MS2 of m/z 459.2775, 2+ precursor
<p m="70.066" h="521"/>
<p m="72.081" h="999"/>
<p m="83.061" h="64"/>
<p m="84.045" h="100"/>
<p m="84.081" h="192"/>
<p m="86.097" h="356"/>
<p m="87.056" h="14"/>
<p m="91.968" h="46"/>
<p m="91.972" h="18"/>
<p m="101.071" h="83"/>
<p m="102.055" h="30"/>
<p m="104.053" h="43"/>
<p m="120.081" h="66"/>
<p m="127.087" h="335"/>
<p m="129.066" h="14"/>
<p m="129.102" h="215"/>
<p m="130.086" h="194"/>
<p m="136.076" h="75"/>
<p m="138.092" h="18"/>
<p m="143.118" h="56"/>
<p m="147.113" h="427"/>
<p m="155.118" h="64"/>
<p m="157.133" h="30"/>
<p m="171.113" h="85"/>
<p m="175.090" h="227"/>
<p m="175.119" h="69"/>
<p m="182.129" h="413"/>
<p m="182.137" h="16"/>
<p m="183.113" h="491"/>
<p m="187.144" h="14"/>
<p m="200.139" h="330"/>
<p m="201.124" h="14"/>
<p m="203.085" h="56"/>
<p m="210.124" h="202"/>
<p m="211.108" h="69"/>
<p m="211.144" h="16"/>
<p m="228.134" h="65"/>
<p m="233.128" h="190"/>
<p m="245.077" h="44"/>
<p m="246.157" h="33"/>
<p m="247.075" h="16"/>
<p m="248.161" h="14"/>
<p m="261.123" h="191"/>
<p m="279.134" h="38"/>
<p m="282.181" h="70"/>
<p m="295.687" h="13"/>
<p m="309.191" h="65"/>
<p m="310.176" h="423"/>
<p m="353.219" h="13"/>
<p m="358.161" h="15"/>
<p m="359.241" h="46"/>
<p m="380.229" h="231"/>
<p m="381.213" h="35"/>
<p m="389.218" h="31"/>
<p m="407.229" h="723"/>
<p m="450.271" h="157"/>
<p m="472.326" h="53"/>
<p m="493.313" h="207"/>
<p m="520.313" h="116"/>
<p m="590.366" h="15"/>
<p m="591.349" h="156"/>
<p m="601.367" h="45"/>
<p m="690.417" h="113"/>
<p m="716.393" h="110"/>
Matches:
1. QVVALPYK - 99%
PTMs: none | Elemental formula: C44H72N10O11 | Precursor mass error: +2.4 ppm | Share of listed intensity explained: 73% | Neutral mass: 916.540 Da
Assignments: 70.066 [imm(P)] | 72.081 [imm(V)] | 84.045 [imm(Q-NH3)] | 84.081 [imm(K-NH3)] | 86.097 [imm(L/I)] | 101.071 [a1] | 129.102 [y1-H2O] | 130.086 [y1-NH3] | 136.076 [imm(Y)] | 143.118 [int. VA-CO] | 147.113 [y1] | 171.113 [int. VA] | 200.139 [a2] | 210.124 [b2-H2O] | 211.108 [b2-NH3] | 211.144 [int. LP] | 228.134 [b2] | 233.128 [int. PY-CO] | 261.123 [int. PY] | 282.181 [int. ALP] | 309.191 [b3-H2O] | 310.176 [y2] | 380.229 [b4-H2O] | 381.213 [b4-NH3] | 389.218 [y3-H2O] | 407.229 [y3] | 450.271 [precursor-H2O^2] | 493.313 [b5-H2O] | 520.313 [y4] | 590.366 [b6-H2O] | 591.349 [y5] | 690.417 [y6]

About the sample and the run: Digestion was done with trypsin. Instrument: Q Exactive (fragmentation by HCD).